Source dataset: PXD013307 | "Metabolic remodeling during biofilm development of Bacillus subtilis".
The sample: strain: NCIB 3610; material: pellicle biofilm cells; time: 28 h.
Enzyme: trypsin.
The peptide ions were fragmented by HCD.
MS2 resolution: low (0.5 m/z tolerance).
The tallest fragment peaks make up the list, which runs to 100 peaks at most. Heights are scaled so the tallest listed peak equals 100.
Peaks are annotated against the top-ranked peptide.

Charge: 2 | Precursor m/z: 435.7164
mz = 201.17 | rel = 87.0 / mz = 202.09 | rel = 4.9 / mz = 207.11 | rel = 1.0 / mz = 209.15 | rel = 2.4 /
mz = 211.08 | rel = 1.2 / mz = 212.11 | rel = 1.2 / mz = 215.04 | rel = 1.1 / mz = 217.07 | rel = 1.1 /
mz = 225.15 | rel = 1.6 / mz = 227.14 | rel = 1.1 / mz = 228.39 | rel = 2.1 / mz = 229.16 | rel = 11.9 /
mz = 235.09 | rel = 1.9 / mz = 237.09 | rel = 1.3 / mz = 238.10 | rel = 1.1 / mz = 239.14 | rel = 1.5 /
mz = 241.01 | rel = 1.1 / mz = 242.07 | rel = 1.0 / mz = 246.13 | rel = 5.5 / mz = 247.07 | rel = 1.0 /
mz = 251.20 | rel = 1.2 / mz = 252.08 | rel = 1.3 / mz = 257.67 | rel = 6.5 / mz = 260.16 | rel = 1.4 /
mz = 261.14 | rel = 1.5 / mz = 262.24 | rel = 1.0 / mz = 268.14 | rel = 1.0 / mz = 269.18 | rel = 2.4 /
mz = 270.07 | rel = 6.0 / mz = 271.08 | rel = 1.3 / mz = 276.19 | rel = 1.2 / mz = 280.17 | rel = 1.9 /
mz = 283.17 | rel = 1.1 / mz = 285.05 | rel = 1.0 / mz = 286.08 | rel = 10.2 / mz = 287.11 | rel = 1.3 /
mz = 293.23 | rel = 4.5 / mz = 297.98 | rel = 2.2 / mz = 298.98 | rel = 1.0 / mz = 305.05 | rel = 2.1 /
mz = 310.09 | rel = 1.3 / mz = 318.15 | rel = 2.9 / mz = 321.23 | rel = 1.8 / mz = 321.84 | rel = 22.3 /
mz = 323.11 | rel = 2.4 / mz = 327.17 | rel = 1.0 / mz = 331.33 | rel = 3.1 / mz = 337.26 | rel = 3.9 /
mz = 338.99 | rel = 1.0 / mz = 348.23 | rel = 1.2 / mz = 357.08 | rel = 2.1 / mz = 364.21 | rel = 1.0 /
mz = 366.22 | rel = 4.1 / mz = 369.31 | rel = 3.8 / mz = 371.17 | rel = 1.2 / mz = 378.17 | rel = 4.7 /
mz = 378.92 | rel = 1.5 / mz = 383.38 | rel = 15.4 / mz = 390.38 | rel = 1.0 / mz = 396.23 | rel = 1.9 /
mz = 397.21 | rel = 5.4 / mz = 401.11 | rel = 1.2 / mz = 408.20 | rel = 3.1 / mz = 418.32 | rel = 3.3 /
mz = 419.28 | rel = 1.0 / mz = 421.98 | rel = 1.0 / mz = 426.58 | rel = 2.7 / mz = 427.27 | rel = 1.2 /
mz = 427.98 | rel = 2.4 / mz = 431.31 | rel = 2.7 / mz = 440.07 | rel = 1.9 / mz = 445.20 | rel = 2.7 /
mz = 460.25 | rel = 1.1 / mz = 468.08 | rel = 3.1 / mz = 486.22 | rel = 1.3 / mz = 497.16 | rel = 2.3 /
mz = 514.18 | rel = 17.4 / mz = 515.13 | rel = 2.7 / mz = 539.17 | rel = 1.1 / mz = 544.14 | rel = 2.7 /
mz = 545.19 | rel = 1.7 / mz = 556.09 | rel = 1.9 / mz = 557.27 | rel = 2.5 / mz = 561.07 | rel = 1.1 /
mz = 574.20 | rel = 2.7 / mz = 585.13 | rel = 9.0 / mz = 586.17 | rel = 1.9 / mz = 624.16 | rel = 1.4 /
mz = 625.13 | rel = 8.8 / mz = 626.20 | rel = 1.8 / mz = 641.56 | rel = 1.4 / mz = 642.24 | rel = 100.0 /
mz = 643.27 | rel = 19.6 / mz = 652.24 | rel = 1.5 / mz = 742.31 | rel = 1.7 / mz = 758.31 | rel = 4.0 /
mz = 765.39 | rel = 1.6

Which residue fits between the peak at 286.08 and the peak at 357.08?
The peaks are 71.00 apart, matching alanine (A) with residue mass 71.04.

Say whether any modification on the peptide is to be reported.
The answer is no.

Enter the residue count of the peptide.
Peptide length = 8 residues.

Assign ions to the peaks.
201.17 a2
229.16 b2
246.13 y2
286.08 b3
321.84 y6^2+
357.08 b4
366.22 y3-17
383.38 y3
497.16 y4-17
514.18 y4
515.13 y4 isotope
585.13 y5
586.17 y5 isotope
625.13 b6
626.20 b6 isotope
642.24 y6
643.27 y6 isotope

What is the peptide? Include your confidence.
DIGAMHAR (prob. 99%)

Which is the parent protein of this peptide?
Uncharacterized protein YwhD (ywhD, P70996), residues 50 to 57.